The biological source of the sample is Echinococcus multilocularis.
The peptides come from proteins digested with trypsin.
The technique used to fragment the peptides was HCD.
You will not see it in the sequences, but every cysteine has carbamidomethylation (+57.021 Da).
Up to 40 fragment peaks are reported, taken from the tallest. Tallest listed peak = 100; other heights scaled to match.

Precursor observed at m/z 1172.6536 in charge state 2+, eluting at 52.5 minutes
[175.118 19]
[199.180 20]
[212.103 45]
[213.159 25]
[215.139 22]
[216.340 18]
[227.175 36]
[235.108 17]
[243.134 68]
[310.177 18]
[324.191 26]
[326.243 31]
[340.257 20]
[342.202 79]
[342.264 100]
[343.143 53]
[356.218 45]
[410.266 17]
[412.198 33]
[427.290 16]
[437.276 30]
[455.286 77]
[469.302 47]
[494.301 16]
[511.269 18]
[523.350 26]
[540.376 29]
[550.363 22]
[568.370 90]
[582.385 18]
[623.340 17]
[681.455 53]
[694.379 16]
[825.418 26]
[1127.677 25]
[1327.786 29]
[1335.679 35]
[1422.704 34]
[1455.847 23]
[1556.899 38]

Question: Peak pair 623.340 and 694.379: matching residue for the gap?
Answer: Peak-to-peak difference 71.039; matches alanine (A), residue mass 71.037.

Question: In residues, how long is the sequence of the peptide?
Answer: Its length is 20 residues.

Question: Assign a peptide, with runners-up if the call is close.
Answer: ELVLLLIQSPWQVMAEALYK 0.99

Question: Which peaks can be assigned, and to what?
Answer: 310.177 (y2); 494.301 (y4); 623.340 (y5); 694.379 (y6); 825.418 (y7); 1335.679 (y11); 1422.704 (y12); 243.134 (b2); 342.202 (b3); 455.286 (b4); 568.370 (b5); 681.455 (b6); 324.191 (b3-H2O); 437.276 (b4-H2O); 550.363 (b5-H2O); 215.139 (a2); 427.290 (a4); 540.376 (a5); 199.180 (int LL-CO); 213.159 (int LV); 227.175 (int LL); 326.243 (int LVL); 340.257 (int LLL); 412.198 (int PWQ); 511.269 (int PWQV)

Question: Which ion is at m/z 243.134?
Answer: m/z 243.134, ion b2, the first 2 residues (EL), charge 1+.